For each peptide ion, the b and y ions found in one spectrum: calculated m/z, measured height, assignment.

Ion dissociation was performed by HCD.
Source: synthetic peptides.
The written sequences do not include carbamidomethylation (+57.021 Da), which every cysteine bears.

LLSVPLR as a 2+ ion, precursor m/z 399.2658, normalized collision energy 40
175.12 60 y1
227.18 14 b2
286.18 1 y5²⁺
288.20 5 y2
314.21 1 b3
385.26 50 y3
484.32 9 y4
571.36 100 y5
684.44 23 y6

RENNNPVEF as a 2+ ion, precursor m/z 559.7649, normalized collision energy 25
166.09 26 y1
286.15 1 b2
295.13 18 y2
314.64 40 b5²⁺
363.17 59 b6²⁺
400.19 1 b3
412.70 32 b7²⁺
477.23 15 b8²⁺
491.25 11 y4
514.24 5 b4
628.28 100 b5
725.33 1 b6
824.40 96 b7
953.44 35 b8

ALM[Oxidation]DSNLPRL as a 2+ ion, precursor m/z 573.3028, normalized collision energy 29
132.10 1 y1
185.13 34 b2
288.20 8 y2
332.16 15 b3
350.21 1 y6²⁺
385.26 100 y3
447.19 6 b4
481.24 47 y8²⁺
498.34 22 y4
507.76 2 b9²⁺
534.22 4 b5
537.78 19 y9²⁺
612.38 30 y5
648.27 4 b6
699.41 47 y6
761.35 8 b7
814.44 100 y7
961.48 65 y8
1074.56 1 y9

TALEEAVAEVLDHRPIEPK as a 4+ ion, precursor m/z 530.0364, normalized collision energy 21
173.09 26 b2
244.17 7 y2
286.18 3 b3
292.84 1 y7³⁺
415.22 1 b4
438.76 2 y7²⁺
468.59 9 y12³⁺
496.27 2 y8²⁺
501.62 3 y13³⁺
525.29 1 y14³⁺
544.26 1 b5
552.81 5 y9²⁺
568.31 5 y15³⁺
602.35 5 y10²⁺
611.32 14 y16³⁺
615.30 6 b6
625.33 7 b17³⁺
649.02 100 y17³⁺
666.87 9 y11²⁺
672.70 10 y18³⁺
702.39 18 y12²⁺
714.37 2 b7
751.92 4 y13²⁺
787.44 3 y14²⁺
851.96 10 y15²⁺
916.48 2 y16²⁺

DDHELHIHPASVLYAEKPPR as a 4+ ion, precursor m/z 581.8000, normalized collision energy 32
175.12 16 y1
185.12 5 y3²⁺
249.16 8 y4²⁺
272.17 4 y2
313.68 4 y5²⁺
349.20 13 y6²⁺
368.12 11 b3
369.22 100 y3
374.16 6 b6²⁺
418.20 2 b11³⁺
430.73 13 y7²⁺
443.25 25 y12³⁺
487.28 7 y8²⁺
488.94 14 y13³⁺
497.16 19 b4
497.32 33 y4
499.23 23 b8²⁺
536.81 3 y9²⁺
572.32 4 y15³⁺
580.33 19 y10²⁺
583.27 12 b10²⁺
610.01 5 y16³⁺
610.25 16 b5
615.85 13 y11²⁺
626.36 36 y5
626.79 21 b11²⁺
653.03 10 y17³⁺
664.37 92 y12²⁺
676.32 29 b12²⁺
697.40 45 y6
698.71 4 y18³⁺
732.87 44 b13²⁺
747.31 37 b6
789.44 2 y14²⁺
814.40 12 b14²⁺
849.92 7 b15²⁺
857.97 2 y15²⁺
860.46 36 y7
914.44 5 b16²⁺
973.55 15 y8
997.45 18 b8
1072.61 2 y9
1159.65 7 y10
1230.68 4 y11

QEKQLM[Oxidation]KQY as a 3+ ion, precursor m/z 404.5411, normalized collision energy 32
182.08 100 y1
310.14 19 y2
349.68 5 y5²⁺
386.20 62 b3
438.23 43 y3
451.74 34 b7²⁺
477.76 8 y7²⁺
515.77 22 b8²⁺
585.27 24 y4
698.35 7 y5
774.38 5 b6

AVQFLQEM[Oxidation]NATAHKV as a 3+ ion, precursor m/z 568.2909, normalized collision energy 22
118.09 1 y1
171.11 34 b2
246.18 3 y2
278.17 1 y5²⁺
299.17 22 b3
370.71 1 y7²⁺
383.24 1 y3
444.22 2 y8²⁺
446.24 5 b4
454.28 2 y4
508.75 7 y9²⁺
555.32 3 y5
559.32 4 b5
572.77 17 y10²⁺
626.36 1 y6
629.32 24 y11²⁺
687.38 1 b6
702.85 71 y12²⁺
740.40 1 y7
766.88 100 y13²⁺
816.41 2 y14²⁺
816.43 2 b7
887.44 1 y8
1016.48 1 y9
1144.54 1 y10

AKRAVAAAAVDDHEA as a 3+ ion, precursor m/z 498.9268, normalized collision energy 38
200.14 4 b2
214.14 1 b4²⁺
219.10 3 y2
263.68 8 b5²⁺
299.20 35 b6²⁺
334.71 53 b7²⁺
343.14 6 y6²⁺
356.16 65 y3
356.24 73 b3
370.23 42 b8²⁺
405.75 15 b9²⁺
427.28 20 b4
471.18 39 y4
512.80 1 b11²⁺
526.35 40 b5
586.21 98 y5
597.38 83 b6
648.32 7 y13²⁺
668.42 100 b7
685.28 59 y6
739.46 69 b8
756.32 49 y7
810.49 41 b9
827.35 20 y8
898.39 5 y9
969.43 2 y10
1139.62 2 b12

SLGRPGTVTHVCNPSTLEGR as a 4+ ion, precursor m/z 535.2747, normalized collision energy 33
175.12 9 y1
201.12 12 b2
232.14 28 y2
237.64 4 y4²⁺
258.14 1 b3
361.18 38 y3
380.20 6 y7²⁺
414.25 4 b4
422.55 1 b12³⁺
460.57 1 b13³⁺
474.27 39 y4
503.78 31 b10²⁺
553.31 24 b11²⁺
575.31 85 y5
633.32 28 b12²⁺
636.32 5 b18³⁺
646.66 13 y18³⁺
662.35 18 y6
669.37 12 b7
690.35 100 b13²⁺
738.87 2 b14²⁺
759.40 8 y7
768.44 5 b8
782.39 2 b15²⁺
869.48 14 b9
873.44 2 y8
969.48 2 y18²⁺
1006.54 8 b10
1033.47 6 y9
1105.61 4 b11